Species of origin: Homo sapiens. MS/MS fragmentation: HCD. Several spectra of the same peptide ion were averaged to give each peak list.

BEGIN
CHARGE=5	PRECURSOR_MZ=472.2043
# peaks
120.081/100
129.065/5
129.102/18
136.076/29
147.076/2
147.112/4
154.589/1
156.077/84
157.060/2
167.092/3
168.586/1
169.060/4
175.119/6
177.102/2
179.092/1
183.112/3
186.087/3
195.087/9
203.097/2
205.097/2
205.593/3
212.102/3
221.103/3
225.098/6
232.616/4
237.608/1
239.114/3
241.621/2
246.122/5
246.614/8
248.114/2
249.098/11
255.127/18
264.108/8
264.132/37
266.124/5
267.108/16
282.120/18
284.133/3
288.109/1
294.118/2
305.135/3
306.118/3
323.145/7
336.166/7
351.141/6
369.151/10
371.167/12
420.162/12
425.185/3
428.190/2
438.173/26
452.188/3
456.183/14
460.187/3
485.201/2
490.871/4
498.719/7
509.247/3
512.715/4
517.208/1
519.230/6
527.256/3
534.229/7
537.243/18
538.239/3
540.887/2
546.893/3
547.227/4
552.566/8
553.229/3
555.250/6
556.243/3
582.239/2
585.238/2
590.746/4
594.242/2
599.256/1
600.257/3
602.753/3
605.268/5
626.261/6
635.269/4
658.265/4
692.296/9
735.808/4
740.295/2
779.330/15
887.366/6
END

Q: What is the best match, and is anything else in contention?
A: {"SGHSSVFGQHESGSGHSSAYSQH": 0.99}

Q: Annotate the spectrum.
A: {"156.077": "y1", "284.133": "y2", "371.167": "y3", "186.087": "y3^2", "534.229": "y4", "605.268": "y5", "692.296": "y6", "779.330": "y7", "602.753": "y12^2", "735.808": "y14^2", "490.871": "y14^3", "552.566": "y16^3", "282.120": "b3", "369.151": "b4", "456.183": "b5", "555.250": "b6", "266.124": "y2-H2O", "267.108": "y2-NH3", "517.208": "y4-NH3", "594.242": "y12-NH3^2", "658.265": "y13-H2O^2", "264.108": "b3-H2O", "351.141": "b4-H2O", "438.173": "b5-H2O", "537.243": "b6-H2O", "428.190": "a5", "527.256": "a6", "167.092": "internal GH-CO", "177.102": "internal FG-CO", "195.087": "internal GH", "205.097": "internal FG", "225.098": "internal HS", "323.145": "internal GQH", "452.188": "internal GQHE", "120.081": "Imm-F", "136.076": "Imm-Y", "538.239": "b6-H2O+i"}

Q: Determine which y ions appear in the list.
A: y1, y2, y3, y4, y5, y6, y7, y12, y14 and y16.